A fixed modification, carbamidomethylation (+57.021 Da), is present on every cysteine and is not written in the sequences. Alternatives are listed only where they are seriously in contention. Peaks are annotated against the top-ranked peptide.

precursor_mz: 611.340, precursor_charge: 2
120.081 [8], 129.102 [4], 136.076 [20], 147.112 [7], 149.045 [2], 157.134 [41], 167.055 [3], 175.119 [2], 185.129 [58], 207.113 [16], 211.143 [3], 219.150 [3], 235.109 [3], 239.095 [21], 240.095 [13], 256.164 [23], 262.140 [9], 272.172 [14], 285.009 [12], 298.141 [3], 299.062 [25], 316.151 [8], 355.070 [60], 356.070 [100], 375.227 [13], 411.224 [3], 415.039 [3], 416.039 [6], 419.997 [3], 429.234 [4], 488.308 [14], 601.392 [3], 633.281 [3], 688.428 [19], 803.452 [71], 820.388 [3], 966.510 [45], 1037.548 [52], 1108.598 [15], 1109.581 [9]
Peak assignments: y1-H2O (129.102), imm(Y) (136.076), y1 (147.112), a2 (157.134), b2 (185.129), internal AY-CO (207.113), internal AY (235.109), b3 (256.164), y2 (262.140), internal N(deam)SI-H2O (298.141), internal N(deam)SI (316.151), y3 (375.227), internal N(deam)SII (429.234), y4 (488.308), y5 (601.392), y6 (688.428), y7 (803.452), y8 (966.510), y9 (1037.548), y10 (1108.598)
Proposed peptide: LAAYN(deam)SIILDK
Confidence: 0.99
Modifications: deamidation on N5; Elemental formula: C56H92N12O18; Theoretical neutral mass: 1220.6653 Da; Share of listed intensity explained: 59%; Backbone bonds with an ion: 10 of 10; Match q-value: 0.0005; From protein: Serine protease K12H4.7 (LOC113496074, A0A7E5VRR0); Taxon: Trichoplusia ni

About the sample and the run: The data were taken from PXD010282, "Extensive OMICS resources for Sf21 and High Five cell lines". Species listed for the study: Spodoptera frugiperda and Trichoplusia ni. Experimental condition: strain: High Five; material: cells; extract: tryptic peptides, high pH reversed-phase prefractionated; method: MaxQuant Andromeda peak list, HCD FTMS. Protein digestion was performed with trypsin. Multiply charged fragments may be listed at their singly charged m/z, since the data were charge-deconvoluted.